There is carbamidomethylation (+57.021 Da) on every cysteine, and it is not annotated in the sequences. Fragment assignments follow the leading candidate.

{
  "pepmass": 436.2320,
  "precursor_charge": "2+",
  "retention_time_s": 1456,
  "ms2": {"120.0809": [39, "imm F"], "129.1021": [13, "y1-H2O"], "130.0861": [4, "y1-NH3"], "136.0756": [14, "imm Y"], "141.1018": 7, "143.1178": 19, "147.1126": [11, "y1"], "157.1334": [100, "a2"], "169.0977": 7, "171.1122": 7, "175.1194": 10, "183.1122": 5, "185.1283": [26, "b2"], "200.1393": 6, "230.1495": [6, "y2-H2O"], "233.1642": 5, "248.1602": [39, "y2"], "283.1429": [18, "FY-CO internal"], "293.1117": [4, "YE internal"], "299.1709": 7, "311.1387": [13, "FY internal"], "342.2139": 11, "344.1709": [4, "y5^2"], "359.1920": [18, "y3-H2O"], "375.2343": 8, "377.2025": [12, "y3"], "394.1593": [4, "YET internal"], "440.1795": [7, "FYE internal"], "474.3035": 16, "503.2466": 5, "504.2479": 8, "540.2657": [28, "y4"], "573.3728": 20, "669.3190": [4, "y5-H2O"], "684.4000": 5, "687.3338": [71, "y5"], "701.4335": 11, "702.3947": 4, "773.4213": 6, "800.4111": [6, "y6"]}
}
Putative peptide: ALFYETK
Confidence in the match: 0.99
Molecular formula: C42H62N8O12 | Mass error: +0.8 ppm | Share of listed intensity explained: 72% | Bond coverage: 6 of 6 | Residues whose order the peaks leave open: none

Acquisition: The proteins underwent trypsin digestion. Dissociation method: HCD.